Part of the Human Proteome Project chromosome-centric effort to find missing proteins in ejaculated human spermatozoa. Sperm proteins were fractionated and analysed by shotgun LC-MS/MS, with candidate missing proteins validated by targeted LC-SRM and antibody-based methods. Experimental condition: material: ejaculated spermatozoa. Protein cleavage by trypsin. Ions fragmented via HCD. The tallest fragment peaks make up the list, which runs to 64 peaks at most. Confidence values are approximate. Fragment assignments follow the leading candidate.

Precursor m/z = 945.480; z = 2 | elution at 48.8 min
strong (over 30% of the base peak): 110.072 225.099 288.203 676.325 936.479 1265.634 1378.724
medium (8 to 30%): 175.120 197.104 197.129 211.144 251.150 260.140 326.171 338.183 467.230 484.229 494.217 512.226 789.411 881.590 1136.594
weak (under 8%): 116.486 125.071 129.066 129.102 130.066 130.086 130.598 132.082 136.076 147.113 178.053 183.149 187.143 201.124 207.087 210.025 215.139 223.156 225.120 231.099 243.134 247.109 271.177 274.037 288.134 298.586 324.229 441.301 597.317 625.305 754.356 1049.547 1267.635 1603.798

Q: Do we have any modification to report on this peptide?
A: Nope.

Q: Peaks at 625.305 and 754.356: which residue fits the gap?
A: For a gap of 129.051, the match is glutamate (E), with residue mass 129.043.

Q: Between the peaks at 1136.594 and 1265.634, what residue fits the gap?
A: Taking the difference yields 129.040, in agreement with glutamate (E), residue mass 129.043.

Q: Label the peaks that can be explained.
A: [(175.120, "y1 +R"), (288.203, "y2 +I"), (676.325, "y6"), (789.411, "y7 +I"), (936.479, "y8 +F"), (1136.594, "y10 +SI"), (1265.634, "y11 +E"), (1378.724, "y12 +L"), (288.134, "b2 +TW"), (512.226, "b4 +SH"), (625.305, "b5 +L"), (754.356, "b6 +E"), (271.177, "y2-NH3"), (494.217, "b4-H2O"), (260.140, "a2"), (484.229, "a4"), (597.317, "a5"), (197.104, "internal SH-CO"), (201.124, "internal SI"), (207.087, "internal SH-H2O"), (215.139, "internal LE-CO"), (223.156, "internal HL-CO"), (225.099, "internal SH"), (243.134, "internal LE"), (251.150, "internal HL"), (338.183, "internal SHL"), (110.072, "imm. H")]

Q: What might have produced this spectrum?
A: TWSHLESIFIGSEDIR (high, 90%)